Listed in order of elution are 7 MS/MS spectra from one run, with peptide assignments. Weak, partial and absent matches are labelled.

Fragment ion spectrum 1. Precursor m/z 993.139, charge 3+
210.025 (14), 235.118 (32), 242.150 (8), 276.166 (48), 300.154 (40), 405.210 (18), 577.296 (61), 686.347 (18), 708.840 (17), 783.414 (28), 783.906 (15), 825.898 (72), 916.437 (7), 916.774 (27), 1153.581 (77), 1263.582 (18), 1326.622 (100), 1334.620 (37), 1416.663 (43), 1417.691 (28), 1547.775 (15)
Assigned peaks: 276.166 y2 +TR, 708.840 y13^2+, 825.898 y15^2+ +PH, 916.437 y24^3+, 1326.622 b12, 916.774 y24^3+ iso1
Proposed sequence: SAAPPYSPHRFDPHPGDNLGLMVEDTR picked at isotope +1 - low, 60%

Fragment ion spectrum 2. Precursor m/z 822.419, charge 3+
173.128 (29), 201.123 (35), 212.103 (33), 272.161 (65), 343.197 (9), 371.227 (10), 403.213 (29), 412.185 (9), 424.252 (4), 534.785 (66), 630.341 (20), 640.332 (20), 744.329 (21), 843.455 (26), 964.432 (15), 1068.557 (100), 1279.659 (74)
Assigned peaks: 403.213 y3 +MPR, 630.341 y5 +QV, 843.455 y7 +NV, 1068.557 y9 +PQ, 534.785 y9^2+, 1279.659 y11 +PN, 640.332 y11^2+, 201.123 b2 +TV, 272.161 b3 +A, 371.227 b4 +V, 424.252 b5-H2O, 173.128 a2, 212.103 int(PN), 412.185 int(APEN)
Proposed sequence: TVAVAPENAFGQPNPQNVQVMPR picked at isotope +1 - high, 90%
Intensity explained: 92%

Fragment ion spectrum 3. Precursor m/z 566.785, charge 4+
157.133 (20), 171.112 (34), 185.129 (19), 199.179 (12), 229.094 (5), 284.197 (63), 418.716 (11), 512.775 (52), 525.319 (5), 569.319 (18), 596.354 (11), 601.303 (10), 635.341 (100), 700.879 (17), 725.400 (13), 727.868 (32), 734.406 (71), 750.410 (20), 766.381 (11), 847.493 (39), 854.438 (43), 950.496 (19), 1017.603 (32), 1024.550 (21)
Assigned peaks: 525.319 y5, 596.354 y6 +A, 725.400 y7 +E, 854.438 y8 +E, 1024.550 y10 +GI, 512.775 y10^2+, 569.319 y11^2+ +L, 229.094 b2 +NN, 418.716 y8-H2O^2+, 950.496 y9-NH3, 284.197 int(LGI)
Proposed sequence: NNEFDHANLALGIEEAHALGK picked at isotope +1 - high, 90%
Intensity explained: 39%

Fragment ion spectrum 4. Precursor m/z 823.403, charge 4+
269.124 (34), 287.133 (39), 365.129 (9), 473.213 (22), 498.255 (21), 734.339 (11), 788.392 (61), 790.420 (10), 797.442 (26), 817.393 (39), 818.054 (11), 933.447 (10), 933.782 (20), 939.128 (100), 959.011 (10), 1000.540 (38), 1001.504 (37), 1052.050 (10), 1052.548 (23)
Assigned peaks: 498.255 y3 +WHR, 797.442 y6 +SLV, 1001.504 y18^2+, 939.128 y26^3+, 287.133 b3 +ASQ, 473.213 b4 +W, 269.124 b3-H2O
Proposed sequence: ASQWPMEAGNTLHIHDGTGADSTLSLVWHR picked at isotope +3 - low, 55%

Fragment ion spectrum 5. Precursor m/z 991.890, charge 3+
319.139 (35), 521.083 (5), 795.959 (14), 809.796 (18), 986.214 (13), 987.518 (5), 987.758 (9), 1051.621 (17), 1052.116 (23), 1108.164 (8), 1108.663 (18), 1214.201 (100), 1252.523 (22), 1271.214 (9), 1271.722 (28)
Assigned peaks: 795.959 y14^2+, 1051.621 y19^2+, 1108.164 y20^2+ +L, 1214.201 y22^2+ +PD, 1271.214 y23^2+ +N, 319.139 b3 +GFN, 1052.116 y19^2+ iso1, 1108.663 y20^2+ iso1, 1271.722 y23^2+ iso1
Proposed sequence: GFNLNPDLGVNLKPMLRPVLKPATPDR picked at isotope +1 - low, 60%

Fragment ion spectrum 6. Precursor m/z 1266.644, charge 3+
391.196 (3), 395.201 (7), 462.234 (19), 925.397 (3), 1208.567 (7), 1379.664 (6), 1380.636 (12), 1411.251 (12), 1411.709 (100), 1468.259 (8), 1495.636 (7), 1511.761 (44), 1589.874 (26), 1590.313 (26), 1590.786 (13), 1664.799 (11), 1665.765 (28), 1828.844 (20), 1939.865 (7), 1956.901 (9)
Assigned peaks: 395.201 y3 +GYR, 1411.709 y24^2+, 1468.259 y25^2+ +I, 1511.761 y26^2+ +S
Proposed sequence: IFTEEGVSIPVTVIEIEPN[Deamidated]RVTQFKTEETDGYR - very low, 30%; or IFTEEGVSIPVTVIEIEPNRVTQ[Deamidated]FKTEETDGYR - very low, 15%
Localization is not certain.

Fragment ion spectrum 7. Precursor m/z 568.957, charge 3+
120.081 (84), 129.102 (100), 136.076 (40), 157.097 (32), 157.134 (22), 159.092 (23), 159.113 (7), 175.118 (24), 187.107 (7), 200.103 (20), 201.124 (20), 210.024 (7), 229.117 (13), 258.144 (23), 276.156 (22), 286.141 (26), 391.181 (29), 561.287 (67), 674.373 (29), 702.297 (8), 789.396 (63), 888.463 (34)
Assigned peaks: 276.156 y2 +EK, 391.181 y3 +D, 561.287 y5 +GI, 674.373 y6 +L, 789.396 y7 +D, 888.463 y8 +V, 200.103 b2 +AQ, 129.102 y1-H2O, 258.144 y2-H2O, 159.113 int(SV-CO), 187.107 int(SV), 201.124 int(DL-CO), 229.117 int(DL), 286.141 int(VAD)
Proposed sequence: AQSVADMLVDLGIDEK picked at isotope +1 - moderate, 80%; or AQAVADM[Oxidation]LVDLGIDEK picked at isotope +1 - very low, 5%
The fragments do not clearly separate these candidates.

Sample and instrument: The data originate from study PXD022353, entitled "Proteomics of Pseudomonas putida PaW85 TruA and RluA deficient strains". The biological material was derived from Pseudomonas putida KT2440. The sample: strain: PaW85 (KT2440 isogenic); material: whole cells; genotype: rluA deletion; medium: M9 glucose + casamino acids; time: mid-log phase. Proteins were digested with trypsin. Source instrument: LTQ Orbitrap XL.